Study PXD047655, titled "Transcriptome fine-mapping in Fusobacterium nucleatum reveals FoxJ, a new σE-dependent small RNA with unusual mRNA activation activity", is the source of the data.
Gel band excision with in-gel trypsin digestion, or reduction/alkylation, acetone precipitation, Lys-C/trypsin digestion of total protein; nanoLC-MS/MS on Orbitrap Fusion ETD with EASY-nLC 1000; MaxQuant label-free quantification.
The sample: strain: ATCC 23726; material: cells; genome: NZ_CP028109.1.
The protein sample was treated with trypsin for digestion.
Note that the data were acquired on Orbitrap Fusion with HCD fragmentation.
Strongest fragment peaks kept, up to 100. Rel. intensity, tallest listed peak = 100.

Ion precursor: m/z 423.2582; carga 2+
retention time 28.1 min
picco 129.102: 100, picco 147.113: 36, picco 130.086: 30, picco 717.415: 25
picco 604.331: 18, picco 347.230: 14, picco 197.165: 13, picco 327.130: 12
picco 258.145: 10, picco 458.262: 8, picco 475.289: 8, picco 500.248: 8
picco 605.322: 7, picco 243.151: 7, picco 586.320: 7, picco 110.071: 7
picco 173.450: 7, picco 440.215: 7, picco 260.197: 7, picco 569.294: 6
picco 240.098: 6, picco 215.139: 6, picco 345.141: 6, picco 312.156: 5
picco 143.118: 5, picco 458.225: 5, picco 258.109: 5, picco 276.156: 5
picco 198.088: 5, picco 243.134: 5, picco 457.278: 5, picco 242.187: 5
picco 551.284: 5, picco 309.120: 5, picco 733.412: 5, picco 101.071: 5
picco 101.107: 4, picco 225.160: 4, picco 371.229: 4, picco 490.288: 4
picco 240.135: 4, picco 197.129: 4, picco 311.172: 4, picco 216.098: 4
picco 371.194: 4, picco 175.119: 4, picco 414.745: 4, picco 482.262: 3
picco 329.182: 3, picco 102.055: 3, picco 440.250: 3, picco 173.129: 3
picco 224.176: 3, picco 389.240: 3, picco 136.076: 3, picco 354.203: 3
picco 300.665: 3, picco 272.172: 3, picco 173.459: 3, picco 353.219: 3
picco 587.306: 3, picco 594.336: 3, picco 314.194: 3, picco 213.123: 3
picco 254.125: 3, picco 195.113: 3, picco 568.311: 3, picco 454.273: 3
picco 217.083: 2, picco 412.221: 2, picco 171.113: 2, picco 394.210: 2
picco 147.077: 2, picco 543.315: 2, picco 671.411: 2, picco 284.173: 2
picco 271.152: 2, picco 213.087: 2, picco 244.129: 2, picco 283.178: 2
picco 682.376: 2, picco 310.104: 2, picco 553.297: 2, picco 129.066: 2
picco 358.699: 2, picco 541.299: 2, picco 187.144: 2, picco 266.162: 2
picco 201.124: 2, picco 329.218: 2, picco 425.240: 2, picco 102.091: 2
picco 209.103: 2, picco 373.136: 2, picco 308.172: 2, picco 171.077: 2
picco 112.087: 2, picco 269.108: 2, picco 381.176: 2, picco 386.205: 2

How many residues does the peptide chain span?
Length: 7 residues.

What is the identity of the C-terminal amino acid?
The residue is lysine (K).

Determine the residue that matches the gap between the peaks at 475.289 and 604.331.
The spacing comes out at 129.042. That corresponds to glutamate (E), residue mass 129.043.

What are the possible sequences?
KLEQSLK (confidence 99%)

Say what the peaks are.
129.102 y1-18, 147.113 y1, 130.086 y1-17, 717.415 y6, 604.331 y5, 347.230 y3, 327.130 int. EQS-18, 458.262 y4-17, 475.289 y4, 586.320 b5, 260.197 y2, 569.294 b5-17, 345.141 int. EQS, 458.225 int. LEQS, 457.278 y4-18, 242.187 b2, 101.071 Q immonium, 101.107 a1, 225.160 b2-17, 371.229 b3, 311.172 int. QSL-18, 371.194 int. LEQ, 414.745 parent-17(2+), 482.262 b4-17, 329.182 int. QSL, 102.055 E immonium, 224.176 b2-18, 354.203 b3-17, 353.219 b3-18, 587.306 y5-17, 568.311 b5-18, 682.376 b6-17, 329.218 y3-18